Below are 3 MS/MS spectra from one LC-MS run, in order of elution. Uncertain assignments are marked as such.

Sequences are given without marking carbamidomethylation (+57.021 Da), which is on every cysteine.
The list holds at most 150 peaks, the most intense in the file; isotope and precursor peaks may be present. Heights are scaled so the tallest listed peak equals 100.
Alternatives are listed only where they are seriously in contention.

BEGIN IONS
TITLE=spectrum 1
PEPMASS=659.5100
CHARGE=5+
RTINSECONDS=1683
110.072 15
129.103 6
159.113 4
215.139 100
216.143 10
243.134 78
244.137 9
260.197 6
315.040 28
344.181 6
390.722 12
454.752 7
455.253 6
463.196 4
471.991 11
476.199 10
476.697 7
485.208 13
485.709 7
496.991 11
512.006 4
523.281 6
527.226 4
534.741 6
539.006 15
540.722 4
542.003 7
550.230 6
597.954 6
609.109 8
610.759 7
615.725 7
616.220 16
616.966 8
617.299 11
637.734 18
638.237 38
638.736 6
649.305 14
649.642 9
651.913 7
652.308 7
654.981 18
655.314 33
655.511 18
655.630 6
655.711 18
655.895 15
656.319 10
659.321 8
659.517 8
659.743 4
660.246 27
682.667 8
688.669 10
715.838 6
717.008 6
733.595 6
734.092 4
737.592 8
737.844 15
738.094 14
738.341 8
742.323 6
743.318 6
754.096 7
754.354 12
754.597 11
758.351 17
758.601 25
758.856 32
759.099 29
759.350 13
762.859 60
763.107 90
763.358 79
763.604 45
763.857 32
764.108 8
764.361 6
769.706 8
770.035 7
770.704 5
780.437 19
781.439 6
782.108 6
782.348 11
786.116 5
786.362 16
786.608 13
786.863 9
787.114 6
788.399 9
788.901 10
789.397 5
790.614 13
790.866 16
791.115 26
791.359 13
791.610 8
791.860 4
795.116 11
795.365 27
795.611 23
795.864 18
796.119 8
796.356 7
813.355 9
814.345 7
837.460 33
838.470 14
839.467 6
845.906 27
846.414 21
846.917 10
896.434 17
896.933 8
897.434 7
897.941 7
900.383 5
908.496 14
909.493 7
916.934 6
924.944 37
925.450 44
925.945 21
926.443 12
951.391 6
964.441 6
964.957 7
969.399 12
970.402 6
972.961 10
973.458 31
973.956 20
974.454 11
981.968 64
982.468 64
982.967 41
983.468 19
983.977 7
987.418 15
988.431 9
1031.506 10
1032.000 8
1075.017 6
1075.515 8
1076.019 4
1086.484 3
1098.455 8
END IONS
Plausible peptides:
1. [Carbamyl]-GRETPSSTQASSVNGTDDEKASHAGPANTHLK | 90%
PTMs: carbamylation on the N-terminus
Molecular formula: C132H213N45O54
Calculated monoisotopic mass: 3292.5305 Da
Error: -5.1 ppm
Matched intensity: 35%
Protein: Homer protein homolog 2 (HOMER2, Q9NSB8)
Protein's organism: Homo sapiens
Measured neutral mass: 3292.514 Da
Residues whose order the peaks leave open: G1-S7, T8-Q9, A10-S11, D18-S22, P26-H30, L31-K32
Annotated peaks: 260.197 = y2 | 780.437 = y7 | 390.722 = y7^2+ | 837.460 = y8 | 908.496 = y9 | 454.752 = y9^2+ | 523.281 = y10^2+ | 788.399 = y15^2+ | 845.906 = y16^2+ | 896.434 = y17^2+ | 597.954 = y17^3+ | 924.944 = y18^2+ | 616.966 = y18^3+ | 981.968 = y19^2+ | 654.981 = y19^3+ | 1031.506 = y20^2+ | 1075.017 = y21^2+ | 717.008 = y21^3+ | 769.706 = y23^3+ | 758.351 = b7 | 129.103 = y1-H2O | 972.961 = y19-H2O^2+ | 973.458 = y19-NH3^2+ | 659.517 = precursor^5+ | 110.072 = Imm-H | 455.253 = y9^2+ isotope | 617.299 = y18^3+ isotope | 655.314 = y19^3+ isotope | 770.035 = y23^3+ isotope | 781.439 = y7 isotope | 788.901 = y15^2+ isotope | 789.397 = y15^2+ 2nd isotope | 838.470 = y8 isotope | 839.467 = y8 2nd isotope | 846.414 = y16^2+ isotope | 846.917 = y16^2+ 2nd isotope | 896.933 = y17^2+ isotope | 897.434 = y17^2+ 2nd isotope | 897.941 = y17^2+ 3rd isotope | 909.493 = y9 isotope | 925.450 = y18^2+ isotope | 925.945 = y18^2+ 2nd isotope | 926.443 = y18^2+ 3rd isotope | 973.956 = y19-NH3^2+ isotope | 974.454 = y19-NH3^2+ 2nd isotope | 982.468 = y19^2+ isotope | 982.967 = y19^2+ 2nd isotope | 983.468 = y19^2+ 3rd isotope | 1032.000 = y20^2+ isotope | 1075.515 = y21^2+ isotope | 1076.019 = y21^2+ 2nd isotope

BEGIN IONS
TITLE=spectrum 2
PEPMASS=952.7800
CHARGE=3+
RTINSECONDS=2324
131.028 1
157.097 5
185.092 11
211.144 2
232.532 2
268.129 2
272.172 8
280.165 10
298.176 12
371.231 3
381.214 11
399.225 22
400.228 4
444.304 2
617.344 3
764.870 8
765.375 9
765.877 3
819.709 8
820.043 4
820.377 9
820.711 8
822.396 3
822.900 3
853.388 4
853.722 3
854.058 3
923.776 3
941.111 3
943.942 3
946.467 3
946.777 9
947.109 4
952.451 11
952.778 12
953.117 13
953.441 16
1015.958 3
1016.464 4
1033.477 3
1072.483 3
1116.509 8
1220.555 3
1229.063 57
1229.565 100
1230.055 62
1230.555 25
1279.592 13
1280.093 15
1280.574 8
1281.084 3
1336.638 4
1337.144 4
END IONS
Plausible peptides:
1. SPLTPESINGTDDERTPDVTQNSEPR via the M+1 peak | 85%
2. SPLTPESIN[Deamidated]GTDDERTPDVTQNSEPR | 5%
Either deamidation, or the instrument picked a heavier isotope.
PTMs: none
Molecular formula: C116H187N35O49
Calculated monoisotopic mass: 2854.3217 Da
Matched intensity: 67%
Protein: Homer protein homolog 1 (HOMER1, Q86YM7)
Protein's organism: Homo sapiens
Measured neutral mass: 2855.318 Da (M+1 peak)
Residues whose order the peaks leave open: S1-P2, P5-S7, N9-D12, E14-E24, P25-R26
Annotated peaks (top candidate): 272.172 = y2 | 764.870 = y13^2+ | 822.396 = y14^2+ | 1015.958 = y18^2+ | 1072.483 = y19^2+ | 1229.063 = y22^2+ | 1279.592 = y23^2+ | 853.388 = y23^3+ | 185.092 = b2 | 298.176 = b3 | 399.225 = b4 | 1220.555 = y22-NH3^2+ | 280.165 = b3-H2O | 381.214 = b4-H2O | 157.097 = a2 | 371.231 = a4 | 946.777 = precursor-NH3^3+ | 952.451 = precursor^3+ | 211.144 = int(PL) | 400.228 = b4 isotope | 765.375 = y13^2+ isotope | 765.877 = y13^2+ 2nd isotope | 822.900 = y14^2+ isotope | 853.722 = y23^3+ isotope | 854.058 = y23^3+ 2nd isotope | 947.109 = precursor-NH3^3+ isotope | 952.778 = precursor^3+ isotope | 953.117 = precursor^3+ 2nd isotope | 1016.464 = y18^2+ isotope | 1229.565 = y22^2+ isotope | 1280.093 = y23^2+ isotope

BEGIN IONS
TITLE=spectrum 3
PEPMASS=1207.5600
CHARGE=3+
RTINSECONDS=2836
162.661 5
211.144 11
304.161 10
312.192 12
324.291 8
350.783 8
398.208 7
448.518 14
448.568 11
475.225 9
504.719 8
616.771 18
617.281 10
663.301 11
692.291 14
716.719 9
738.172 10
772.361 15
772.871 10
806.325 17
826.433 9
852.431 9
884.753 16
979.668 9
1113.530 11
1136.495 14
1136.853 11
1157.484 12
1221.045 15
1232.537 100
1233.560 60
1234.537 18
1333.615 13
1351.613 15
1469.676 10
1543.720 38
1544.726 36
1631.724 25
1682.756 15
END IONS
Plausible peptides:
1. EKMELTSTPSQESAGGDLQSPLTPESINGTDDER via the M+1 peak | 55%
Measured neutral mass: 3619.658 Da (M+1 peak)
Annotated peaks: 304.161 = y2 | 806.325 = y7 | 1232.537 = y11 | 616.771 = y11^2+ | 1543.720 = y14 | 772.361 = y14^2+ | 312.192 = int(PLT) | 475.225 = int(MELT) | 1544.726 = y14 isotope

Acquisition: The sample analysed here came from Homo sapiens. Ions fragmented via HCD.